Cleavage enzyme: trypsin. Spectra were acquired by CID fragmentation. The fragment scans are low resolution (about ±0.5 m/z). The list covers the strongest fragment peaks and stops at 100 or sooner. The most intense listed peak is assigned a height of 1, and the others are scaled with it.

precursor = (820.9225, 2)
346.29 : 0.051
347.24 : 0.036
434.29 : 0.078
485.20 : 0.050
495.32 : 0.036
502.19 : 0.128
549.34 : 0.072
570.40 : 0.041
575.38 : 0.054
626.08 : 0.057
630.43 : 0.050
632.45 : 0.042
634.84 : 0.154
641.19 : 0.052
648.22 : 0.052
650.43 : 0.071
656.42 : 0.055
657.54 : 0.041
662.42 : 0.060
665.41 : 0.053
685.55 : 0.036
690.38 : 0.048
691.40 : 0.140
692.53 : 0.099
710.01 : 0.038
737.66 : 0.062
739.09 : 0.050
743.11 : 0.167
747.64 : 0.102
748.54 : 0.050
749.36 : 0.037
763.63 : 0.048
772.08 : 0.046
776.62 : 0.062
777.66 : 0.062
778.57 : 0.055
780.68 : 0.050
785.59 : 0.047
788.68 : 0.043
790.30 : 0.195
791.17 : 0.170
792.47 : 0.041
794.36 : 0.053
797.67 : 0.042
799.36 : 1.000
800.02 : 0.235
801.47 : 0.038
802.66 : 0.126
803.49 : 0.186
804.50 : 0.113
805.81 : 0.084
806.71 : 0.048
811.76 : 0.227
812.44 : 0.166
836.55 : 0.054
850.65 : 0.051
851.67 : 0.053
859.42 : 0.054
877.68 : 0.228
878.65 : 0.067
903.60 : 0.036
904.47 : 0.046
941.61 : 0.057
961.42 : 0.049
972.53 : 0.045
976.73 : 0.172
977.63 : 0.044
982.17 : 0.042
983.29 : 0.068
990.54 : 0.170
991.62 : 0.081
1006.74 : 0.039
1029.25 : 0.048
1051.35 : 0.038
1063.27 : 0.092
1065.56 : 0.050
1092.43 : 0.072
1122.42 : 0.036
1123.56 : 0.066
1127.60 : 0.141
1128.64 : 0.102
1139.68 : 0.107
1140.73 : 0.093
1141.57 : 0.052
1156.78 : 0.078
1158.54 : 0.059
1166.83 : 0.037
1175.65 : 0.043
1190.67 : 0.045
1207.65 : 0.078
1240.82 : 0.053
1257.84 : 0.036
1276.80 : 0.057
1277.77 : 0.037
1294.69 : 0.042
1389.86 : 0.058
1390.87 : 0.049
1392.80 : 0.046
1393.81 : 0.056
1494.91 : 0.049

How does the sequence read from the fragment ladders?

A precursor at m/z 820.9225 with charge 2+ means a neutral mass of 1639.830 Da.

Starting from water plus a proton (19.018), the y series reads from the C-terminus:
y 434.29: +415.27 = a gap that this step does not resolve
y 549.34: +115.05 = D
y 662.42: +113.08 = L/I
y 790.30: +127.88 = K/Q
y 877.68: +87.38 = S
y 976.73: +99.05 = V
y 1139.68: +162.95 = Y
The gap from the last y ion to the whole peptide (MH+) is 501.16, which corresponds to a gap that this step does not resolve

b ladder as read from the N-terminus, with a proton (1.007) as the base:
b 502.19: +501.18 = a gap that this step does not resolve
b 665.41: +163.22 = Y
b 1207.65: +542.24 = a gap that this step does not resolve
b 1294.69: +87.04 = S
b 1393.81: +99.12 = V
b 1494.91: +101.10 = T
From the last b ion to the whole peptide (MH+ - H2O): 127.92 = K/Q

What the steps support is <501.18>YVS(K/Q)LDSVT(K/Q); they leave the rest open. L = Leu or Ile.

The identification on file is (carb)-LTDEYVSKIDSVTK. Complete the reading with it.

- (carb)-LTDE: calculated 501.207, observed 501.18
The whole peptide comes to 1639.830 Da, against 1639.830 measured.

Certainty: 0.90
Ion assignments: y8 = 877.68, p-H2O^2+ = 811.76, y7 = 790.30, y9 = 976.73, y13^2+ = 743.11, y11^2+ = 634.84, b4 = 502.19, y10 = 1139.68, y10 iso1 = 1140.73, b10 = 1207.65, y4 = 434.29, y5 = 549.34, y8 iso1 = 878.65, y6 = 662.42, b12 = 1393.81, b5 = 665.41, b8-H2O = 961.42, b13 = 1494.91, b10-NH3 = 1190.67, y9 iso1 = 977.63, b11 = 1294.69